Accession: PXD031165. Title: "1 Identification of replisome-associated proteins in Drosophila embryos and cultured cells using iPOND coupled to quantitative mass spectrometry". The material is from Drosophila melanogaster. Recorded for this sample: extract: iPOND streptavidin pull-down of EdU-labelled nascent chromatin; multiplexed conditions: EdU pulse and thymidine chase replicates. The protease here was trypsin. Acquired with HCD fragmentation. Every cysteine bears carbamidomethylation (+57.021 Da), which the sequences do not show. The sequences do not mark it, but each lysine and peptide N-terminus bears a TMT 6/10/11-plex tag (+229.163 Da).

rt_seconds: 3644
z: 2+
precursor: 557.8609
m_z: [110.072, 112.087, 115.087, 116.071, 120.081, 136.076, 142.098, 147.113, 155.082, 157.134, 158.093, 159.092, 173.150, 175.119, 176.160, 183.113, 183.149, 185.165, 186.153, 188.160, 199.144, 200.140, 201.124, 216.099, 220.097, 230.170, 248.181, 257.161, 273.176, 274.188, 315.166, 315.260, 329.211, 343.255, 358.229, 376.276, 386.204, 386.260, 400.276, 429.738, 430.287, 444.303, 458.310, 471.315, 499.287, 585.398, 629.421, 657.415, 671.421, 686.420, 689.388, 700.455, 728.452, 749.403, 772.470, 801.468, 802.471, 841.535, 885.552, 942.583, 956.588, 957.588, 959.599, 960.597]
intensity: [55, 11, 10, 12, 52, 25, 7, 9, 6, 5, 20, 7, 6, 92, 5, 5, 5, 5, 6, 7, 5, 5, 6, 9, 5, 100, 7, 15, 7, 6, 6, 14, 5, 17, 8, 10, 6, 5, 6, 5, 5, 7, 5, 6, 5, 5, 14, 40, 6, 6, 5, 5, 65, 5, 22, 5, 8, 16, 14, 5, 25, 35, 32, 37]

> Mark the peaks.
175.12 = y1 +R, 274.19 = y2 +V, 458.31 = y4 +AI, 671.42 = y6 +NV, 772.47 = y7 +T, 343.26 = b1 +L, 444.30 = b2 +T, 657.42 = b4 +NV, 728.45 = b5 +A, 841.54 = b6 +I, 158.09 = y1-17, 257.16 = y2-17, 315.26 = a1, 629.42 = a4, 700.46 = a5, 315.17 = int(TNV), 386.20 = int(TNVA), 112.09 = Imm-R-17, 230.17 = tag ion

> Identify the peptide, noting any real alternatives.
LTNVAIVR
Assignment confidence: very likely

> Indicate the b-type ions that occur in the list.
b1, b2, b4, b5 and b6.

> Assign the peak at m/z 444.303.
Assignment for m/z 444.303: b2, i.e. the first 2 residues (LT), charge 1+.

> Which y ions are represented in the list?
y1, y2, y4, y6 and y7.

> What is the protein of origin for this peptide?
Ribosome maturation protein SBDS (CG8549-RA, B5RJ18), residues 21 to 28 (other genes whose proteins hold it: 1).